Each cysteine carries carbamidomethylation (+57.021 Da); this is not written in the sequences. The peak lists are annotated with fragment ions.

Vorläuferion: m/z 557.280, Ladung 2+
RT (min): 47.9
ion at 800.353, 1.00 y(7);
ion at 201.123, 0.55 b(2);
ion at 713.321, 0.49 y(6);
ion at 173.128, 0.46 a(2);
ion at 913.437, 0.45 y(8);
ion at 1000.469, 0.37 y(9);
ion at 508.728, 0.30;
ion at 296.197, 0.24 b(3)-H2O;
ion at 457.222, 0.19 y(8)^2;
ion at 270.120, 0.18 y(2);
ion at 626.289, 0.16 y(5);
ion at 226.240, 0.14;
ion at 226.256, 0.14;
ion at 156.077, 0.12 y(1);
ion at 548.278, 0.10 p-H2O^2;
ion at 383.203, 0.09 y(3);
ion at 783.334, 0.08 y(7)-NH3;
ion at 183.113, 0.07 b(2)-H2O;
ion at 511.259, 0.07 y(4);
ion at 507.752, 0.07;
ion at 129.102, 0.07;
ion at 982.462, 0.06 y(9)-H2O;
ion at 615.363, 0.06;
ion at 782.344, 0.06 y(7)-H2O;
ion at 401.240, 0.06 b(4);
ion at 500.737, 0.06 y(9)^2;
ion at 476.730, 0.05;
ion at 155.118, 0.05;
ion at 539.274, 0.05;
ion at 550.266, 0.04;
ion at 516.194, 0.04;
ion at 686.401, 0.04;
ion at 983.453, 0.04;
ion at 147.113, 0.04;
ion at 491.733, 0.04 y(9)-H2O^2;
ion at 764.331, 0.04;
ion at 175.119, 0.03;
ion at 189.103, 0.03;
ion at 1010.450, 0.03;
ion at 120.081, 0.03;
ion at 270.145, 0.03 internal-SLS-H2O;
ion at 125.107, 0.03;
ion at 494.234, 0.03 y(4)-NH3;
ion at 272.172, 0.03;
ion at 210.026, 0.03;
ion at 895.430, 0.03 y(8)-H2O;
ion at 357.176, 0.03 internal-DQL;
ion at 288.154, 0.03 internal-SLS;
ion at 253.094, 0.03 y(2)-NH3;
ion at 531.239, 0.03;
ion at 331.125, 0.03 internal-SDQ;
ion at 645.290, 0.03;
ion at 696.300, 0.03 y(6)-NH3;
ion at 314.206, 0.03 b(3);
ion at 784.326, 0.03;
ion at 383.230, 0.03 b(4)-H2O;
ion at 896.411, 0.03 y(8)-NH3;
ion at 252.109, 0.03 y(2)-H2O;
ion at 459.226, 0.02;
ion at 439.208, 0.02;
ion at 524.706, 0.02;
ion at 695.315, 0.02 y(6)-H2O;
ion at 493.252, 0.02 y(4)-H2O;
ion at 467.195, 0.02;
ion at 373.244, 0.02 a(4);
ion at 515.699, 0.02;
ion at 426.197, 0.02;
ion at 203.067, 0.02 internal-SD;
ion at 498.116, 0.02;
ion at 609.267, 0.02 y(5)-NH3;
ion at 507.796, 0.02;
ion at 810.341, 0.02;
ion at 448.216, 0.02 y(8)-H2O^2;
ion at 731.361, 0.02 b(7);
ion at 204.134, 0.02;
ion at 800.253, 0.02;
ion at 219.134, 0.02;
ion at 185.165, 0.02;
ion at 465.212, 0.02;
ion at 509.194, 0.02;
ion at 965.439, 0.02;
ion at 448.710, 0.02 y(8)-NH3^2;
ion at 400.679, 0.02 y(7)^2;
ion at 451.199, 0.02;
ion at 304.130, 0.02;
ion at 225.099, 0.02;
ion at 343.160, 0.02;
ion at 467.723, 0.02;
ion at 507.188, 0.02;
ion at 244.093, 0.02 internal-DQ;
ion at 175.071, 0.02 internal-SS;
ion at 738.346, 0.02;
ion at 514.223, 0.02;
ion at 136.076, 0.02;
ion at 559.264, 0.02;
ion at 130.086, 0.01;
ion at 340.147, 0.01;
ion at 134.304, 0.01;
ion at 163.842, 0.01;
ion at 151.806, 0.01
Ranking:
1) LSLSSDQLNH, probability 0.99
PTMs: none
Chemical formula: C46H76N14O18
Calculated mass: 1112.5462 Da
Backbone bonds with an ion: 9 of 9
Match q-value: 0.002
Neutral mass: 1112.545 Da
Order taken from the database: none

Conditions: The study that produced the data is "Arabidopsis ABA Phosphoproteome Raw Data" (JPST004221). Source organism: Arabidopsis thaliana. Recorded for this sample: strain: Col-0; genotype: wild type; material: root; treatment: abscisic acid (ABA); dose: 50 µM; time: 0 min; extract: phosphopeptide enrichment (HAMMOC). Protease: trypsin. The peptide ions were fragmented by HCD; the mass spectrometer was Q Exactive.